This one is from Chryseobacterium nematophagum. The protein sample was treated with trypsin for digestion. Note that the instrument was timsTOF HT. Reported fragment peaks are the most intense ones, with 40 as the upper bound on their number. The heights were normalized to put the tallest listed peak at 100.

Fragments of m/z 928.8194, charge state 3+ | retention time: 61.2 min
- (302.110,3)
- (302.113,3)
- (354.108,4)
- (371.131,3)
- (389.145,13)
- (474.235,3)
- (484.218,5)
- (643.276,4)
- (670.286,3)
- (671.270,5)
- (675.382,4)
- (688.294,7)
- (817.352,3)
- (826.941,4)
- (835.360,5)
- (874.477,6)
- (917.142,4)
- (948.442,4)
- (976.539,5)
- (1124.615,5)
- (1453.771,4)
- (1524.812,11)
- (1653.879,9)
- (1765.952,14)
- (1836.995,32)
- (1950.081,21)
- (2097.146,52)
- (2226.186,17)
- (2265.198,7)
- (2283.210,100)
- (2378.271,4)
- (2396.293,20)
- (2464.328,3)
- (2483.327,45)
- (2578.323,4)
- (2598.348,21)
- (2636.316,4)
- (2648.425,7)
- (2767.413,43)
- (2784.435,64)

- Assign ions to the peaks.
  675.382 [y6], 874.477 [y8 +AQ], 1124.615 [y10 +HL], 1453.771 [y13 +SLE], 1524.812 [y14 +A], 826.941 [y15 2+ +Q], 1765.952 [y16 +L], 1836.995 [y17 +A], 1950.081 [y18 +L], 2097.146 [y19 +F], 2226.186 [y20 +E], 2283.210 [y21 +G], 2396.293 [y22 +L], 2483.327 [y23 +S], 2598.348 [y24 +D], 302.113 [b2 +WD], 389.145 [b3 +S], 688.294 [b6 +LGE], 835.360 [b7 +F], 948.442 [b8 +L], 2265.198 [y21-H2O], 2378.271 [y22-H2O], 371.131 [b3-H2O], 484.218 [b4-H2O], 670.286 [b6-H2O], 817.352 [b7-H2O], 2784.435 [precursor]

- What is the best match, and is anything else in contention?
  WDSLGEFLALQASLEHLAQTQGNKK (near certain, 99%)

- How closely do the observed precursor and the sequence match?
  Calc. m/z 928.8154, error +4.4 ppm.

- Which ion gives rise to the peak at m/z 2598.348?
  m/z 2598.348 represents y24, namely the last 24 residues (DSLGEFLALQASLEHLAQTQGNKK), charge 1+.

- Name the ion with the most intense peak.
  m/z 2283.210 is labelled y21, which refers to the last 21 residues (GEFLALQASLEHLAQTQGNKK), charge 1+.